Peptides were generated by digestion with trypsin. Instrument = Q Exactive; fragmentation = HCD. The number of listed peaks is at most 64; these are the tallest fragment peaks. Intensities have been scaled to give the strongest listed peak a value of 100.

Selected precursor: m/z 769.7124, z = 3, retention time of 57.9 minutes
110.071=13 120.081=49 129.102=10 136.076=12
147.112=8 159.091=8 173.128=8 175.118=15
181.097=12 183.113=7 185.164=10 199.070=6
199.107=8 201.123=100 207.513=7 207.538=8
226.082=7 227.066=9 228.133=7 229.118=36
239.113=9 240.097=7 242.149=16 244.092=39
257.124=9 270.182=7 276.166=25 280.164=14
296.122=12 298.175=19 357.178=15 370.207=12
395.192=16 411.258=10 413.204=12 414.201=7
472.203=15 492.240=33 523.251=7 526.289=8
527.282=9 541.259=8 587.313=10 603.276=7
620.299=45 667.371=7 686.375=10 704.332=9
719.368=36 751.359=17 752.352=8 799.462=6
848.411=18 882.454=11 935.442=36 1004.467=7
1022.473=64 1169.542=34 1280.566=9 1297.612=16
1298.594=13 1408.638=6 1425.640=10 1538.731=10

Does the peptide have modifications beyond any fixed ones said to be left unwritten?
The answer is no.

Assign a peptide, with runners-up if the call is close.
DIQDPTVIQQFSSEVQSETR
Reliability: confident

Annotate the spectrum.
120.081 -> immonium F | 175.118 -> y1 | 181.097 -> internal PT-18 | 199.107 -> internal PT | 201.123 -> a2 | 228.133 -> internal VQ | 229.118 -> b2 | 242.149 -> internal IQ | 244.092 -> internal QD | 257.124 -> internal QQ | 276.166 -> y2 | 280.164 -> internal PTV-18 | 298.175 -> internal PTV | 357.178 -> b3 | 370.207 -> internal IQQ | 411.258 -> internal PTVI | 413.204 -> internal DPTV | 472.203 -> b4 | 492.240 -> y4 | 603.276 -> y5-17 | 620.299 -> y5 | 704.332 -> y12-18^2 | 719.368 -> y6 | 751.359 -> b7-18 | 752.352 -> b7-17 | 848.411 -> y7 | 882.454 -> b8 | 935.442 -> y8 | 1004.467 -> y9-18 | 1022.473 -> y9 | 1169.542 -> y10 | 1280.566 -> y11-17 | 1408.638 -> y12-17 | 1538.731 -> y13

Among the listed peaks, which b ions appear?
b2, b3, b4 and b8.

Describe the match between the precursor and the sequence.
The computed m/z is 769.7082; the error is therefore +5.5 ppm.

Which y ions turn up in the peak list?
y1, y2, y4, y5, y6, y7, y8, y9, y10 and y13.

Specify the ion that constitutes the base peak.
The annotation at m/z 201.123 is a2, which stands for the first 2 residues (DI), charge 1+, minus CO.